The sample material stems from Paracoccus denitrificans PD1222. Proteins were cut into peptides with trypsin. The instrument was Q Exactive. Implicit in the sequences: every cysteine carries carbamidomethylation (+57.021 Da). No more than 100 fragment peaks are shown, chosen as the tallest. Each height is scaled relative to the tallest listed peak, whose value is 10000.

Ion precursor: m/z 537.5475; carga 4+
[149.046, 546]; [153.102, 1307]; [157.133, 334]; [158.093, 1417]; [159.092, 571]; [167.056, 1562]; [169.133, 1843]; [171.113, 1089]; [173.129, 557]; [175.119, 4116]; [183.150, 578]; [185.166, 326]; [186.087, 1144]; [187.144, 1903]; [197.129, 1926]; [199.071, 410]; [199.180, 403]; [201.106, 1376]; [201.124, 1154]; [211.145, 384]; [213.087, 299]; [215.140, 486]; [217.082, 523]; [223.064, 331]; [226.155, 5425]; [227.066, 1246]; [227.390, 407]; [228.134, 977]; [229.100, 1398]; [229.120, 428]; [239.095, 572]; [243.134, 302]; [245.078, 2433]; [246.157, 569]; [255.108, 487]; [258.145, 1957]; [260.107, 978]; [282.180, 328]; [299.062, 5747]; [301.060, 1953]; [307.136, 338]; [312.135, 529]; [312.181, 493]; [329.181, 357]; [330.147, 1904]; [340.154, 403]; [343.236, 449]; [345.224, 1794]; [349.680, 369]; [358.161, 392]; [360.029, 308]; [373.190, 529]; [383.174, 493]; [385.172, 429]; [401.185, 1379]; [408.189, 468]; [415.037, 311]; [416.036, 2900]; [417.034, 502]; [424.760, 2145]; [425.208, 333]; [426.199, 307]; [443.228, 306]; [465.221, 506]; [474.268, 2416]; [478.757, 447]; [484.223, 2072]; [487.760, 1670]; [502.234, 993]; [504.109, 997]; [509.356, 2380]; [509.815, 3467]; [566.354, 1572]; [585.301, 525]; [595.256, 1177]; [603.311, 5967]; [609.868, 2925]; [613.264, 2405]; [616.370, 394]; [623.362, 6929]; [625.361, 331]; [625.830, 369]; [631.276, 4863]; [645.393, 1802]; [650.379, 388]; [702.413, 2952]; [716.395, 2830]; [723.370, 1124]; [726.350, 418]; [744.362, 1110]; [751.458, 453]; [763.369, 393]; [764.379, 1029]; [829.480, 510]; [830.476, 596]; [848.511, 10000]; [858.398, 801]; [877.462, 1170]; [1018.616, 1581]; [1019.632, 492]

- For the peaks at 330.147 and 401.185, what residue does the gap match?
  The observed gap, 71.038, agrees with the residue mass of alanine (A), 71.037.

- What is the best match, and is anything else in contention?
  PMTATEINASLGLPKPTIHR
Probability: 99%
Alternatives: -

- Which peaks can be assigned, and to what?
  158.09 y(1)-NH3
171.11 int LG
173.13 int SL-CO
175.12 y(1)
183.15 int LP-CO
186.09 int NA
187.14 int TI-CO
197.13 int TI-H2O
201.11 a(2)
201.12 int SL
211.15 int LP
215.14 int TI
226.16 int PK
228.13 int IN
229.10 b(2)
243.13 int EI
258.15 int SLG
312.14 b(3)-H2O
312.18 y(2)
329.18 int ASLG
330.15 b(3)
373.19 a(4)
383.17 b(4)-H2O
401.19 b(4)
424.76 y(7)++
484.22 b(5)-H2O
502.23 b(5)
509.82 y(9)++
566.35 y(10)++
609.87 y(11)++
613.26 b(6)-H2O
623.36 y(5)
631.28 b(6)
645.39 y(12)++
702.41 y(13)++
716.40 prec+++
726.35 b(7)-H2O
744.36 b(7)
751.46 y(6)
848.51 y(7)
858.40 b(8)
1018.62 y(9)

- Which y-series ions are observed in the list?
  y1, y2, y5, y6, y7, y9, y10, y11, y12 and y13.